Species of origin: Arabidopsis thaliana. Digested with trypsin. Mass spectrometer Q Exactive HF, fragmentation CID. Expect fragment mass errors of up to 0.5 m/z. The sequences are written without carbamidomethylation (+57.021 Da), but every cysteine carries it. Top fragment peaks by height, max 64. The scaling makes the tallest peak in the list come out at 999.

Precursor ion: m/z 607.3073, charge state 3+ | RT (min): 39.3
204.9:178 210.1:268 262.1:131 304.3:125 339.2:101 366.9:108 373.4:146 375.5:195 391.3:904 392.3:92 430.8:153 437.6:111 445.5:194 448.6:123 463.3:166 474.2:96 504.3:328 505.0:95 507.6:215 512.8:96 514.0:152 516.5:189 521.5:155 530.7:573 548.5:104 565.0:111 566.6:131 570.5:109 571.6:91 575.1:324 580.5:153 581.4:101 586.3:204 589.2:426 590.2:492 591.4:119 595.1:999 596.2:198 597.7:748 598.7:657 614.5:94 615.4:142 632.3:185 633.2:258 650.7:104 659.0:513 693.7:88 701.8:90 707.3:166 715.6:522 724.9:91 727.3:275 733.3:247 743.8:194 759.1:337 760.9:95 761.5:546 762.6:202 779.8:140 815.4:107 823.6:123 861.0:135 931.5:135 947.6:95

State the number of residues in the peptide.
16 residues long.

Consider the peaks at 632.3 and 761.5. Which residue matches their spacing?
gap=129.2; residue=glutamate (E); residue mass=129.0

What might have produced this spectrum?
KKAGEEETSVEQLSER
Estimated confidence: 99%

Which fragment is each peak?
304.3,y(2)
391.3,y(3)
504.3,y(4)
632.3,y(5)
761.5,y(6)
947.6,y(8)
589.2,y(10) 2+
437.6,b(8) 2+
530.7,b(10) 2+
595.1,b(11) 2+
659.0,b(12) 2+
715.6,b(13) 2+
759.1,b(14) 2+
823.6,b(15) 2+
615.4,y(5)-NH3 or a(6)
392.3,y(3) isotope
762.6,y(6) isotope

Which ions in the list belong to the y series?
y2, y3, y4, y5, y6, y8 and y10.

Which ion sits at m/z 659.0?
Identity of m/z 659.0: b(12) 2+ - the first 12 residues (KKAGEEETSVEQ), charge 2+.